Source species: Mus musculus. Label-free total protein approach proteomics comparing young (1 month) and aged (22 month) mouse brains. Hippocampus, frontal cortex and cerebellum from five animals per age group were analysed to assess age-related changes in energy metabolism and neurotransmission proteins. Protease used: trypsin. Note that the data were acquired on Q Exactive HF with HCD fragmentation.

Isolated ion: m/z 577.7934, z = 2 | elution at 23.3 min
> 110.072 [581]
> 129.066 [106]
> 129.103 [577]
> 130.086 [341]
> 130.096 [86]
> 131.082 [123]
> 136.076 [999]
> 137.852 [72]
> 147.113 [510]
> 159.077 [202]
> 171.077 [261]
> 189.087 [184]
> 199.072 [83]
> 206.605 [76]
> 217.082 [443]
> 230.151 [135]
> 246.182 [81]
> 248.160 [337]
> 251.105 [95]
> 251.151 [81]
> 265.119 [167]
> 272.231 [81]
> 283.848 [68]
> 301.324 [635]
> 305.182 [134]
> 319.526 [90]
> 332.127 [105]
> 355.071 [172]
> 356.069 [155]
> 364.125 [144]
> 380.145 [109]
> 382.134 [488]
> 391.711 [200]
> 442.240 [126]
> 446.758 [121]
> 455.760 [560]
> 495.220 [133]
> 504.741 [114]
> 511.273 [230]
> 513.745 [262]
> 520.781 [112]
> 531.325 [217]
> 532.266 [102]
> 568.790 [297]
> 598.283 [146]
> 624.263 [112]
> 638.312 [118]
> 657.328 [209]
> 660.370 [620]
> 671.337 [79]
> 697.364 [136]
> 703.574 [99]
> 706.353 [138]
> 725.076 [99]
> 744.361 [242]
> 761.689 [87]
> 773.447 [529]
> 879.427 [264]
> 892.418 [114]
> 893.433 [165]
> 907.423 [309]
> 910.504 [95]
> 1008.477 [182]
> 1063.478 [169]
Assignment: DEHLELRDK
P(correct): 99%
Monoisotopic mass: 1153.5728 Da; Precursor error: -0.4 ppm; Bond coverage: 5 of 8; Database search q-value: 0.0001; Stretches of unproven order: D1-E2, L6-D8
Fragment matches:
  110.07 imm. H
  129.10 y1-H2O
  130.09 y1-NH3
  147.11 y1
  217.08 a2
  251.15 internal HL
  364.13 b3-H2O
  382.13 b3
  446.76 y7-H2O^2+
  455.76 y7^2+
  495.22 b4
  504.74 b8^2+
  511.27 y8-H2O^2+
  531.33 y4
  568.79 precursor-H2O^2+
  624.26 b5
  660.37 y5
  773.45 y6
  910.50 y7
  1008.48 b8
Probably co-isolated: TDYESAGDNATYHGTK [z=3] - y2 248.16, y3 305.18, b3 380.15, y4 442.24, y6 706.35, y10 1063.48